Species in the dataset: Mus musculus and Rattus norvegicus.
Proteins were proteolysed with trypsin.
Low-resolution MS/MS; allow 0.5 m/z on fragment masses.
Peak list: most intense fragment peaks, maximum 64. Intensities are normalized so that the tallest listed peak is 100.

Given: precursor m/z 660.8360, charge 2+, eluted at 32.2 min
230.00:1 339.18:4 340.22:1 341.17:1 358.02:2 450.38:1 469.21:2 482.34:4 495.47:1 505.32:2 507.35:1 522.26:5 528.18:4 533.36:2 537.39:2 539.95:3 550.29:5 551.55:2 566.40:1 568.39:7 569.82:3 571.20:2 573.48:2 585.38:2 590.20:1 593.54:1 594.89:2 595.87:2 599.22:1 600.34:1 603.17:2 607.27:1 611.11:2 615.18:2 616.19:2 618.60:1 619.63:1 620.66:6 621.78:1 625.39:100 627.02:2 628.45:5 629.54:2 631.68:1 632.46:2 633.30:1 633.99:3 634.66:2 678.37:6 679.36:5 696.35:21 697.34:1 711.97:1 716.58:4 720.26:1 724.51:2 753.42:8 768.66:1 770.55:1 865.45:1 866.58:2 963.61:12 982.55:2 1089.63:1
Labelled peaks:
ion	m/z
y(6)	528.18
y(7) +P	625.39
y(8) +Q	753.42
y(10) +PL	963.61
y(10) 2+	482.34
b(4)	358.02
b(6) +PL	568.39
b(7) +Q	696.35
y(12)-H2O 2+	594.89
b(6)-H2O	550.29
b(7)-H2O	678.37
b(7) isotope	697.34
First choice: GGDQPLQPPGAAGR
Posterior probability: 99%
Mods: none | Elemental formula: C55H89N19O19 | Monoisotopic mass: 1319.6582 Da | Share of listed intensity explained: 62% | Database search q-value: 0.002 | Protein's organism: Mus musculus | Neutral mass: 1319.657 Da | Cleavage: one end was not made by the enzyme | Order not fixed by the main ion series: G1-Q4, P5-L6, P9-R14